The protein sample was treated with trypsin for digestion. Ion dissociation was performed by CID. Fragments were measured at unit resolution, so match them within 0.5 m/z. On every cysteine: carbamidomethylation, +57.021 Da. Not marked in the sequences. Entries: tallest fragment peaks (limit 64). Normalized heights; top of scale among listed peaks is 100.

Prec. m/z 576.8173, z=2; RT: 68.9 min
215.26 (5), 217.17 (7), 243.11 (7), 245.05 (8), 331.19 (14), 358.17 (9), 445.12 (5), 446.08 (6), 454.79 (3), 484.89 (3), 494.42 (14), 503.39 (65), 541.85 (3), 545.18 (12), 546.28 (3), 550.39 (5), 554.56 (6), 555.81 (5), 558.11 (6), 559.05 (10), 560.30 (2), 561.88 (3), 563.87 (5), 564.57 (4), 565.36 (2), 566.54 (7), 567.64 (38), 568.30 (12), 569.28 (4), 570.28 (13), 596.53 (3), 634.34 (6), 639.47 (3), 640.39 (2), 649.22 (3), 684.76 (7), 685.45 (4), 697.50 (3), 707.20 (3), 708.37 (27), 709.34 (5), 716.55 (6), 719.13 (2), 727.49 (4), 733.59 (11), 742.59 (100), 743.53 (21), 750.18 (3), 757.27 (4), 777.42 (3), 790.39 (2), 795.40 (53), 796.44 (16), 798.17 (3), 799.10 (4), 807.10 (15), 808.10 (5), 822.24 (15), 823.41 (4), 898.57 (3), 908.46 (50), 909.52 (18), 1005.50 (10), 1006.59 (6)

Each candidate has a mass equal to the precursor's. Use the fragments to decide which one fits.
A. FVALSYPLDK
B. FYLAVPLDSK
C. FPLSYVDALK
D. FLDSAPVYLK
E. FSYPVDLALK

C. b and y ions matched to peaks: 3 for A, 4 for B, 14 for C, 4 for D and 7 for E.

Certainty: very high, 99%
Interpreted peaks:
  503.39 y9 2+
  795.40 y7
  908.46 y8
  567.64 precursor-H2O 2+
  708.37 y6
  909.52 y8 iso1
  796.44 y7 iso1
  822.24 b7
  331.19 y3
  494.42 y9-H2O 2+
  545.18 y5
  1005.50 y9
  358.17 b3
  245.05 b2
  243.11 y2-NH3
  217.17 a2
  709.34 y6 iso1
  445.12 b4
  823.41 b7 iso1
  546.28 y5 iso1
  777.42 y7-H2O